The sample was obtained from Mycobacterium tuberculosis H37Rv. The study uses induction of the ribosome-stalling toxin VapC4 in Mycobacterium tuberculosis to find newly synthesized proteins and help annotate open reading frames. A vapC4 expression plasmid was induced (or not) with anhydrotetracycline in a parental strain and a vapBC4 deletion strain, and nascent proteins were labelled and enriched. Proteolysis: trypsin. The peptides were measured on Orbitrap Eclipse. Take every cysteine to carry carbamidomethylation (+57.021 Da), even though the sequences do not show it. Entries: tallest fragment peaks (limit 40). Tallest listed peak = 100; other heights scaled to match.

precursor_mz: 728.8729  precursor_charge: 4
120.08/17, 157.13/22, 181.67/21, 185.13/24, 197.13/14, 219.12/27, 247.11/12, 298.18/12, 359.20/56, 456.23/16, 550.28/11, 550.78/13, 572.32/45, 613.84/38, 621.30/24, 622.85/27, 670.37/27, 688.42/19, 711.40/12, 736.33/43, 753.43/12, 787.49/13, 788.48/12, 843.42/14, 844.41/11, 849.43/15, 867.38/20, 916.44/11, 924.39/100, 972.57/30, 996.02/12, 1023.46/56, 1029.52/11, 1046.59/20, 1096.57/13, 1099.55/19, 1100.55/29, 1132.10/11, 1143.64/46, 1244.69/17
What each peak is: 219.12 a2, 670.37 y6, 120.08 imm(F), 843.42 b25+++, 247.11 b2, 996.02 y19++, 916.44 b18-NH3++
Potential peptides: {"M(+15.99)VEAGFATVEDVDKAVVAGLSHPMGPLR": 0.60}
Looks chimeric with: ALLPIMNPGGSIVGMDFDPSR, 3+, precursor 729.70. Ions: 185.13 b2, 359.20 y3, 621.30 y5, 753.43 b7, 924.39 y8, 1023.46 y9